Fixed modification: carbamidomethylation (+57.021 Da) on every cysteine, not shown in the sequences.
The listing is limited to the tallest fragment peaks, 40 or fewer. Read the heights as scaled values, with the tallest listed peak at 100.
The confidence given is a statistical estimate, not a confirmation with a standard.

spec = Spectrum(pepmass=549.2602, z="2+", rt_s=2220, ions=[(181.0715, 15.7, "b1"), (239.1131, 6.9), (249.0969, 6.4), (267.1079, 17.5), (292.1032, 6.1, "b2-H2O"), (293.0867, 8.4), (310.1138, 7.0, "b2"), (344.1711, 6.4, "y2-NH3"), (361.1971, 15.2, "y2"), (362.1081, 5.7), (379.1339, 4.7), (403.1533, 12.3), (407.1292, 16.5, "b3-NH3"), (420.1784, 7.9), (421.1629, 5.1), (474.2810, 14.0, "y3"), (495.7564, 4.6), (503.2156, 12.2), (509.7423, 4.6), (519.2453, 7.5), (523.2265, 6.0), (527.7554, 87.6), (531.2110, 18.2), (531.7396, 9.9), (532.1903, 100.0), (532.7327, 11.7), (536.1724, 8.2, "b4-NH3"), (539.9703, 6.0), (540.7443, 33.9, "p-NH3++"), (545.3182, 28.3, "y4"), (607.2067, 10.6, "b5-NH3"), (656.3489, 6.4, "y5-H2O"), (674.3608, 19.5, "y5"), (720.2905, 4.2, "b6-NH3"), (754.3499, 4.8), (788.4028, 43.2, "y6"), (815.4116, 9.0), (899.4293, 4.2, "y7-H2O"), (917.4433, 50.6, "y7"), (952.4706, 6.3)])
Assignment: (+43.01)-HENEALWR
Conf.: 0.99
Calculated monoisotopic mass: 1096.5050 Da; Precursor mass error: +0.8 ppm; Intensity explained: 44%; Bonds covered: 6 of 7; Protein: Heat shock factor protein 1 (HSF1, Q00613); Observed mass: 1096.506 Da; Order not shown by the fragments: W7-R8

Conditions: Sample: Homo sapiens. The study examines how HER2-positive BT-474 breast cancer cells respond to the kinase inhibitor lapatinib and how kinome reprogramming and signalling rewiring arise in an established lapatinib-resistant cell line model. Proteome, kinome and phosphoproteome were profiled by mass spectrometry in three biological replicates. Sample conditions: strain: BT-474; material: cultured breast cancer cells; extract: full proteome, hydrophilic strong anion exchange fractionation; fraction: 17. The protease used was trypsin. Peptides were fragmented with HCD.